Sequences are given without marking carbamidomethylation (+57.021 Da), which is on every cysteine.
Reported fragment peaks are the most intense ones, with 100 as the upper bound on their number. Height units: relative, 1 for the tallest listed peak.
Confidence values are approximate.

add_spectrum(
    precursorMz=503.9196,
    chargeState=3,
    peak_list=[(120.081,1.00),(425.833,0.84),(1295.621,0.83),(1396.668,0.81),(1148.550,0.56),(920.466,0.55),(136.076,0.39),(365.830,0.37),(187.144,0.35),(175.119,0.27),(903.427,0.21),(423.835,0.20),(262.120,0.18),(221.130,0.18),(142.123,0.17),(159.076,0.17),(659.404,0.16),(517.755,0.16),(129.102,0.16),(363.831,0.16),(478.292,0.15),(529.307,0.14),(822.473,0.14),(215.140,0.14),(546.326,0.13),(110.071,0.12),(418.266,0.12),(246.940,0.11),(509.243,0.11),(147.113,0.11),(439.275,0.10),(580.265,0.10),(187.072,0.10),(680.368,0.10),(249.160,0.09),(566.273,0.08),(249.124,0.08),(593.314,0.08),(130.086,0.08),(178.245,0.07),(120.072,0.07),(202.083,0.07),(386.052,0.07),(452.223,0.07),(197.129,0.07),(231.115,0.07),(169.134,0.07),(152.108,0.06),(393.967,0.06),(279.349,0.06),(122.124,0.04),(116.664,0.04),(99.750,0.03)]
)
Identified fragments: {"Imm-F": 120.081, "y10": 1295.621, "y11": 1396.668, "y9": 1148.550, "y7": 920.466, "a2": 187.144, "y1": 175.119, "y7-NH3": 903.427, "int FN": 262.120, "int TF-CO": 221.130, "y8++": 517.755, "y3": 478.292, "b2": 215.140, "y8-NH3++": 509.243, "y9-NH3++": 566.273, "int TF": 249.124, "y4": 593.314, "y7-NH3++": 452.223, "b2-H2O": 197.129, "int TF-H2O": 231.115}
Peptide: LTFNNPTEDFRR
P(correct): 0.99
Not ruled out: nothing close
PTMs: none | Chemical formula: C66H100N20O21 | Theoretical neutral mass: 1508.7372 Da | Mass error: -0.1 ppm | Explained intensity: 56% | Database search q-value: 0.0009 | Species: Homo sapiens | Residues whose order the peaks leave open: P6-E8, F10-R11

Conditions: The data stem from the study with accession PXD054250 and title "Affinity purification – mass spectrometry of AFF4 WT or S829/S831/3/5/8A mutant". The origin of the sample is Homo sapiens. Sample conditions: strain: HEK293T; material: cells; treatment: insulin; dose: 100 nM; time: 30 min; extract: anti-FLAG immunoprecipitation. Protease used: trypsin. Spectrometer: Orbitrap Fusion Lumos. Charge deconvolution was applied to those fragments whose charge was readable.